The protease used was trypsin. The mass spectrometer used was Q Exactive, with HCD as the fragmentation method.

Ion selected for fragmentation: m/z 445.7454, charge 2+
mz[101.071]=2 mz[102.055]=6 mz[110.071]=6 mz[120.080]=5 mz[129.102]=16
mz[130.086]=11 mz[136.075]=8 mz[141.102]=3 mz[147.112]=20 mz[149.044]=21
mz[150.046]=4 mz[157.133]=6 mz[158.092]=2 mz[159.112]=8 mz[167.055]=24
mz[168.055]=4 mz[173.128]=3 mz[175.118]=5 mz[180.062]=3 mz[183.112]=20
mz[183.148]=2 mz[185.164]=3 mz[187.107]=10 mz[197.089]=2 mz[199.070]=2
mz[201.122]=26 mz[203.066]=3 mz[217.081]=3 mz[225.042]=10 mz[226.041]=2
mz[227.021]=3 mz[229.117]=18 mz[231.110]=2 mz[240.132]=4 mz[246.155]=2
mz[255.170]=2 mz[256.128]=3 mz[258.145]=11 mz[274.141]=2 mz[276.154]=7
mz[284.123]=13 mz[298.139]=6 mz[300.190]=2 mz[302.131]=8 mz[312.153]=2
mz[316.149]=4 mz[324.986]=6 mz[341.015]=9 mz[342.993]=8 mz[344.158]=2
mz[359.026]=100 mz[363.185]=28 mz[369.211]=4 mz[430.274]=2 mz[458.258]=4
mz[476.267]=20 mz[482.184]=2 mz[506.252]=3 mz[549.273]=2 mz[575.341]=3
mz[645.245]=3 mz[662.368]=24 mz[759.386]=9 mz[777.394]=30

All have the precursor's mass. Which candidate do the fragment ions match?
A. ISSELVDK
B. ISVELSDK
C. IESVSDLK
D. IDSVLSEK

D fits best. Matches (b and y ions) = 3 for A, 4 for B, 2 for C and 9 for D.

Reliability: 99%
Annotated peaks:
immonium E	102.055
y1-H2O+	129.102
y1-NH3+	130.086
y1+	147.112
a2+	201.122
b2+	229.117
y2-H2O+	258.145
y2+	276.154
internal DSV-H2O	284.123
b3-H2O+	298.139
internal SVL	300.190
internal DSV	302.131
b3+	316.149
y3+	363.185
y4-H2O+	458.258
y4+	476.267
y5+	575.341
y6+	662.368
y7-H2O+	759.386
y7+	777.394